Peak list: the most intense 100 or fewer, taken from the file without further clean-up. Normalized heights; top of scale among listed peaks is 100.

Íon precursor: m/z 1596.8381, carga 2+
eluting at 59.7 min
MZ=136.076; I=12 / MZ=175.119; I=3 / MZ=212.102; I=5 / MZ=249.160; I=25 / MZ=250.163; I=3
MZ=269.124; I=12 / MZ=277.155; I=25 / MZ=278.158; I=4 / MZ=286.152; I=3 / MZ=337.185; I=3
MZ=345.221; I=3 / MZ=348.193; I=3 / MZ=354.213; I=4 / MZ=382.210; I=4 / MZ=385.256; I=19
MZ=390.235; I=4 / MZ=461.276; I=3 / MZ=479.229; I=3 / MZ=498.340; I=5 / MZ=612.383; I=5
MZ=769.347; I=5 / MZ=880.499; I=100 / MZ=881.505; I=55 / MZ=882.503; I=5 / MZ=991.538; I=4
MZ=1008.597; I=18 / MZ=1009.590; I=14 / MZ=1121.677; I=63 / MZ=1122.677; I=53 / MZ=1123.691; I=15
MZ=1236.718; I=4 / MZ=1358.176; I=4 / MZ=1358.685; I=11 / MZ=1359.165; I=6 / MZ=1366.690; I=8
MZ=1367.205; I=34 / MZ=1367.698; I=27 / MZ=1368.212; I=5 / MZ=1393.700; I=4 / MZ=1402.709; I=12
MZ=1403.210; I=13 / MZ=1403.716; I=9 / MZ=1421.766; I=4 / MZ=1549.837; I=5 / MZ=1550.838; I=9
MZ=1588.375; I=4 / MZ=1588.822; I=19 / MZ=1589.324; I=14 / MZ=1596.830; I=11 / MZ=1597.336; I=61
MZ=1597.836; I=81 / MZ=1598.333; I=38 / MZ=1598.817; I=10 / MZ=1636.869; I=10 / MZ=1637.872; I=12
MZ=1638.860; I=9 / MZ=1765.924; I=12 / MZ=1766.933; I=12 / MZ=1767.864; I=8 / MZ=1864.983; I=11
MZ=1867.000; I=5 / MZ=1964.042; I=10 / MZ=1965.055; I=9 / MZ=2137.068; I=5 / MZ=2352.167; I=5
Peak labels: 175.119 y1 +R, 385.256 y3 +PL, 498.340 y4 +L, 612.383 y5 +N, 880.499 y8 +PGN, 1008.597 y9 +K, 1121.677 y10 +I, 1236.718 y11 +D, 1421.766 y13 +NA, 1549.837 y15 +GA, 1636.869 y16 +S, 1765.924 y17 +E, 1864.983 y18 +V, 1964.042 y19 +V, 1366.690 y27^2, 277.155 b2 +YI, 390.235 b3 +I, 461.276 b4 +A, 1358.176 y27-NH3^2, 1393.700 y28-NH3^2, 249.160 a2, 1596.830 precursor^2, 212.102 internal-PN, 269.124 internal-PNG, 382.210 internal-PNGL, 136.076 imm Y, 250.163 a2 iso1, 278.158 b2 iso1, 881.505 y8 iso1, 882.503 y8 iso2, 1009.590 y9 iso1, 1122.677 y10 iso1, 1123.691 y10 iso2, 1358.685 y27-NH3^2 iso1, 1359.165 y27-NH3^2 iso2, 1637.872 y16 iso1, 1638.860 y16 iso2, 1766.933 y17 iso1, 1965.055 y19 iso1
Leading candidate: YIIAPNGLSQGDVVESGANADIKPGNNLPLR
Certainty: near certain
Other possibilities: -
Intensity explained: 61%
Protein match: Large ribosomal subunit protein uL2 (rplB, P9WHA5)
Residues: 104-134
Species: Mycobacterium tuberculosis
Precursor neutral mass: 3191.662 Da

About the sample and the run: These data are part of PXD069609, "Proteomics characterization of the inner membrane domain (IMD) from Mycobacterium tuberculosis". Sample origin: Mycobacterium tuberculosis TBR27. Experimental condition: material: inner membrane domain fraction; medium: Middlebrook 7H9 with OADC. Protein digestion was performed with trypsin. Measurements were performed with Q Exactive as the instrument.